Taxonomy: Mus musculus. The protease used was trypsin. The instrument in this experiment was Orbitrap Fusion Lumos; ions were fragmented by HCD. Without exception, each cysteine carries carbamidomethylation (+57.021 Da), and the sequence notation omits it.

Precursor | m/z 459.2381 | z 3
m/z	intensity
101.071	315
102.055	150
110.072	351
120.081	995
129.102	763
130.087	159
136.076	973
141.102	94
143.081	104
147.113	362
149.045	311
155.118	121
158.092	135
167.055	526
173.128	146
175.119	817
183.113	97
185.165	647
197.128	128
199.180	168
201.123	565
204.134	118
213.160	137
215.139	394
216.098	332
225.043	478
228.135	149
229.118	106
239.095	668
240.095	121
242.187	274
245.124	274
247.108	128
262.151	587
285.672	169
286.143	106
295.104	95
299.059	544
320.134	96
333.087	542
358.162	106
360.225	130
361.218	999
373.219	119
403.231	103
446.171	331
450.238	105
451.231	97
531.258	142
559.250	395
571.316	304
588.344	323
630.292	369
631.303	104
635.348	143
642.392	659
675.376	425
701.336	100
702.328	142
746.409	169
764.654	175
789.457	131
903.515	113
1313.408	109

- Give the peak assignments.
  101.07 is immonium Q, 158.09 is y1-NH3, 175.12 is y1, 245.12 is y2-NH3, 262.15 is y2, 285.67 is y5-H2O^2, 333.09 is b3, 361.22 is y3, 446.17 is b4, 531.26 is a5, 559.25 is b5, 571.32 is y5-NH3, 588.34 is y5, 630.29 is b6, 675.38 is y6, 701.34 is b7, 746.41 is y7

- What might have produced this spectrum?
  CGDLLAASQVVSR
Probability: 0.99

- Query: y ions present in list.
  y1, y2, y3, y5, y6 and y7.

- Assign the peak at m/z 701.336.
  m/z 701.336 = b7; the first 7 residues (CGDLLAA), charge 1+.